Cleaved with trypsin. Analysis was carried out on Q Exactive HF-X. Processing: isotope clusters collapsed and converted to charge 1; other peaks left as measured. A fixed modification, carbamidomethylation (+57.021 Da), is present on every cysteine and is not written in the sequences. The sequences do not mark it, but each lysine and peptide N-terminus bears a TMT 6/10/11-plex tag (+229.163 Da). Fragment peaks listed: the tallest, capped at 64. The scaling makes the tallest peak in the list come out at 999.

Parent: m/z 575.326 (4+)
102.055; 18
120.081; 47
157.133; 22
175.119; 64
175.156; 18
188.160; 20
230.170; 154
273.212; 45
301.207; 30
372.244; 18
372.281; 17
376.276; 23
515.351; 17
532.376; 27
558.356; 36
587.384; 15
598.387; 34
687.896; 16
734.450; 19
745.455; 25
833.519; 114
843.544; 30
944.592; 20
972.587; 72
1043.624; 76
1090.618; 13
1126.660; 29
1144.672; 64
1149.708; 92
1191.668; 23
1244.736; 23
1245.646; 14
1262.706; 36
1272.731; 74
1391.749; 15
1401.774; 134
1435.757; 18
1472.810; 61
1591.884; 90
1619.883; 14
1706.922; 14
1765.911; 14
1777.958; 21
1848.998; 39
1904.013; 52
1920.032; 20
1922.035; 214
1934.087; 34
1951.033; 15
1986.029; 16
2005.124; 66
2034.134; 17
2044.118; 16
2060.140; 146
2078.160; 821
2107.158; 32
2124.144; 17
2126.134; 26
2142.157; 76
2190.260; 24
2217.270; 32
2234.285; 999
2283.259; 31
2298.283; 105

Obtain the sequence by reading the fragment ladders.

With m/z 575.326 and charge 4+, the precursor has a neutral mass of 2297.275 Da.

The b ions, taken from the N-terminus, build up from a proton (1.007):
b1 301.207: +300.200 = A with the terminal +229.16
b2 372.244: +71.037 = A
b4 843.544: +471.300 = a gap that may be K(+229.16) + N (this step gives no order)
b5 972.587: +129.043 = E
b6 1043.624: +71.037 = A
b7 1144.672: +101.048 = T
b8 1272.731: +128.059 = Q
b9 1401.774: +129.043 = E
b10 1472.810: +71.036 = A
b11 1619.883: +147.073 = F
The last b ion falls 660.39 short of MH+ minus water, which corresponds to a gap, not read here

So far the sequence reads AA(471.300 Da)EATQEAF(660.39 Da), with masses in place of the unread parts.

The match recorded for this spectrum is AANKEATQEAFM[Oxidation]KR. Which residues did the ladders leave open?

471.300: NK[TMT6plex], 471.301 by calculation
660.39: M[Oxidation]K[TMT6plex]R, 660.394 by calculation
The peptide's calculated mass is 2297.277 Da.

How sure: 0.99
Fragment ions: 175.119 y1, 532.376 y2, 301.207 b1, 372.244 b2, 843.544 b4, 972.587 b5, 1043.624 b6, 1144.672 b7, 1272.731 b8, 1401.774 b9, 1472.810 b10, 1619.883 b11, 515.351 y2-NH3, 833.519 y5-CH4SO, 1090.618 y7-CH4SO, 1191.668 y8-CH4SO, 1262.706 y9-CH4SO, 1391.749 y10-CH4SO, 1934.087 y13-CH4SO, 1126.660 b7-H2O, 2107.158 b13-NH3, 273.212 a1, 944.592 a5, 1244.736 a8, 1591.884 a11, 2298.283 precursor, 102.055 E immonium, 120.081 F immonium, 230.170 whole tag